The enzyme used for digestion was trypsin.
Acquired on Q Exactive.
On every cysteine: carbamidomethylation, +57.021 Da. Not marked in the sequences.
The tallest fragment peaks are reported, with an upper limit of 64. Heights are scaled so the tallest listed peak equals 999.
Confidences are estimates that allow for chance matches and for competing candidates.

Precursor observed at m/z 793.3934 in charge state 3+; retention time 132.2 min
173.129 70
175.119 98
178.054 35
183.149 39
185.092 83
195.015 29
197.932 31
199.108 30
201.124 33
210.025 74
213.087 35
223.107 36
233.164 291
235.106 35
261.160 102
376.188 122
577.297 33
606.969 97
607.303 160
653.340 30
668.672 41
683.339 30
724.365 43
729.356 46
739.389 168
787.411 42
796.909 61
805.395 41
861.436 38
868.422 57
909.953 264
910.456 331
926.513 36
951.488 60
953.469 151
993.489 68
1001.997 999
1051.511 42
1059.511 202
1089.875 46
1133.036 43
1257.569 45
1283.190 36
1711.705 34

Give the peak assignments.
175.12: y1, 185.09: int. PS, 213.09: int. DP, 233.16: a2, 261.16: b2, 376.19: b3, 577.30: y5, 724.37: y6, 739.39: y13²⁺, 796.91: y14²⁺, 861.44: y15²⁺, 909.95: y16²⁺, 910.46: y16²⁺ isotope, 951.49: y8, 953.47: y17²⁺, 993.49: y18-NH3²⁺, 1002.00: y18²⁺, 1059.51: y19²⁺, 1133.04: y20²⁺

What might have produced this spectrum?
IFDPSPEDIARADNIFTATER - 99%

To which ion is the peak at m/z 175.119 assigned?
The identity of the m/z 175.119 peak is y1: the last residue (R), charge 1+.

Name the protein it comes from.
GTP-binding protein 8 (GTPBP8, Q8N3Z3, Homo sapiens), residues 70 to 90.

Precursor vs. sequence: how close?
The computed m/z is 793.3923; the error is therefore +1.4 ppm.

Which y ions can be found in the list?
y1, y5, y6, y8, y13, y14, y15, y16, y17, y18, y19 and y20.